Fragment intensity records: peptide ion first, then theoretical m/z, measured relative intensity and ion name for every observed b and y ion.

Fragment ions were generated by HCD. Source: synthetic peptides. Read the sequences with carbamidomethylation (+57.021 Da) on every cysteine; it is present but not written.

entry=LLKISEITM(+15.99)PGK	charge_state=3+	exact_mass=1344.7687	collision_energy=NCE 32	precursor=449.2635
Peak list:
147.1128=9% <y1>
204.1343=12% <y2>
224.6149=1% <y4(2+)>
227.1754=5% <b2>
275.1387=3% <y5(2+)>
301.1870=100% <y3>
331.6807=1% <y6(2+)>
342.7182=1% <b6(2+)>
355.2704=10% <b3>
448.2224=13% <y4>
449.7840=5% <b8(2+)>
468.3544=7% <b4>
549.2701=36% <y5>
555.3865=3% <b5>
560.3076=10% <y10(2+)>
600.3389=1% <b11(2+)>
616.8496=4% <y11(2+)>
662.3542=9% <y6>
684.4291=20% <b6>
791.3968=3% <y7>
797.5131=2% <b7>
878.4288=13% <y8>
898.5608=1% <b8>
991.5129=10% <y9>

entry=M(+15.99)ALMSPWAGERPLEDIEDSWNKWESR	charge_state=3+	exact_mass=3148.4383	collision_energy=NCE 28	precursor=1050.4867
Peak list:
175.1190=6% <y1>
219.0798=52% <b2>
262.1510=16% <y2>
332.1638=90% <b3>
463.2043=12% <b4>
546.7647=16% <y8(2+)>
550.2364=14% <b5>
577.2729=6% <y4>
604.2782=7% <y9(2+)>
705.3679=8% <y5>
725.3415=13% <y11(2+)>
819.4108=7% <y6>
1005.4901=13% <y7>
1029.4690=100% <b18(2+)>
1030.4952=7% <y16(2+)>
1092.5221=18% <y8>
1123.5272=23% <y18(2+)>
1159.0458=8% <y19(2+)>
1252.0854=7% <y20(2+)>
1300.6118=97% <y21(2+)>
1336.5917=16% <y10>
1344.1279=89% <y22(2+)>
1409.6481=66% <y23(2+)>
1466.1902=19% <y24(2+)>
1501.7087=9% <y25(2+)>

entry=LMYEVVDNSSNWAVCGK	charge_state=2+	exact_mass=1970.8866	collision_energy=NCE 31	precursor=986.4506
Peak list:
147.1128=5% <y1>
204.1343=25% <y2>
245.1318=48% <b2>
364.1649=100% <y3>
408.1952=23% <b3>
463.2333=47% <y4>
534.2704=42% <y5>
537.2377=42% <b4>
636.3062=23% <b5>
720.3497=19% <y6>
735.3746=6% <b6>
834.3927=11% <y7>
850.4015=2% <b7>
921.4247=23% <y8>
1008.4567=25% <y9>
1122.4996=29% <y10>
1237.5266=66% <y11>
1336.5950=68% <y12>
1435.6635=18% <y13>
1438.6307=2% <b12>
1564.7061=9% <y14>
1727.7694=2% <y15>